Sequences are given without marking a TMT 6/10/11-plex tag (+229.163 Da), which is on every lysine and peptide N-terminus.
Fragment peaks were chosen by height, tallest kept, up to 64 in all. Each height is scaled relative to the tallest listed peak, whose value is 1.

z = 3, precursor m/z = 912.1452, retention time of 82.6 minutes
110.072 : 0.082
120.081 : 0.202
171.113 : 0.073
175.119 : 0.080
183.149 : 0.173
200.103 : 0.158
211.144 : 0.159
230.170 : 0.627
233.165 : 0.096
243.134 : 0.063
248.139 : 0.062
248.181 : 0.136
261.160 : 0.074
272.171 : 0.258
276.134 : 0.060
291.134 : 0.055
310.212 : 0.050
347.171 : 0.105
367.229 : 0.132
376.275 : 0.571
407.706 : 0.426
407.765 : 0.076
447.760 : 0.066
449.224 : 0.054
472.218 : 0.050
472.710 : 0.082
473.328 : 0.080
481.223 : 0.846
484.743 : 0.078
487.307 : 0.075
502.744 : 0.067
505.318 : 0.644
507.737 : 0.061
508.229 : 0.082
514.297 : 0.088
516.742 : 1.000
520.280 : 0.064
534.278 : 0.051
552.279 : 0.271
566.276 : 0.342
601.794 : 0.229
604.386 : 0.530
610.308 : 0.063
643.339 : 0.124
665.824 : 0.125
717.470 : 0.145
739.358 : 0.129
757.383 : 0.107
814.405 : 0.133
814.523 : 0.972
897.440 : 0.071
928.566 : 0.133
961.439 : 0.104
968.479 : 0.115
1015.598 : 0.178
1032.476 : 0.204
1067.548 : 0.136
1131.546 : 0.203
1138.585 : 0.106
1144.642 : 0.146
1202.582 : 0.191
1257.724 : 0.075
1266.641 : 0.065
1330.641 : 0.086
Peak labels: 376.275 -> y(1) +K, 505.318 -> y(2) +E, 604.386 -> y(3) +V, 717.470 -> y(4) +L, 814.523 -> y(5) +P, 407.765 -> y(5) 2+, 928.566 -> y(6) +N, 1015.598 -> y(7) +S, 1144.642 -> y(8) +E, 1257.724 -> y(9) +L, 367.229 -> b(1) +H, 514.297 -> b(2) +F, 643.339 -> b(3) +E, 757.383 -> b(4) +N, 814.405 -> b(5) +G, 407.706 -> b(5) 2+, 961.439 -> b(6) +M[+15.9949], 481.223 -> b(6) 2+, 1032.476 -> b(7) +A, 516.742 -> b(7) 2+, 1131.546 -> b(8) +V, 566.276 -> b(8) 2+, 1202.582 -> b(9) +A, 601.794 -> b(9) 2+, 1330.641 -> b(10) +Q, 665.824 -> b(10) 2+, 739.358 -> b(11) 2+ +F, 487.307 -> y(2)-H2O, 897.440 -> b(6)-CH4SO, 472.218 -> b(6)-H2O 2+, 472.710 -> b(6)-NH3 2+, 968.479 -> b(7)-CH4SO, 507.737 -> b(7)-H2O 2+, 508.229 -> b(7)-NH3 2+, 1067.548 -> b(8)-CH4SO, 1138.585 -> b(9)-CH4SO, 1266.641 -> b(10)-CH4SO, 171.113 -> int(AV), 183.149 -> int(PL-CO), 200.103 -> int(AQ), 211.144 -> int(PL), 233.165 -> int(FL-CO), 243.134 -> int(LE), 248.139 -> int(QF-CO), 261.160 -> int(FL), 276.134 -> int(QF), 310.212 -> int(PLV), 347.171 -> int(AQF), 110.072 -> immonium H, 120.081 -> immonium F, 230.170 -> tag ion
Sequence: HFENGM[+15.9949]AVAQFLESNPLVEK
Est. probability: 0.99
Alternative assignments: none in contention
Modified residues: oxidation on M6 | Chemical formula: C117[13C]8H194N28[15N]2O36S | Calculated monoisotopic mass: 2733.4202 Da | Explained intensity: 89% | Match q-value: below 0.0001

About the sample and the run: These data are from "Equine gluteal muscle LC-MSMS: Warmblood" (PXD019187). The sample material stems from Equus caballus. Recorded for this sample: strain: Warmblood; material: gluteus medius muscle; mixed groups: myofibrillar myopathy and control horses in one TMT10 set; extract: RIPA buffer protein extract, tryptic peptides. Proteins were subjected to digestion with trypsin. Spectrometer: Q Exactive HF.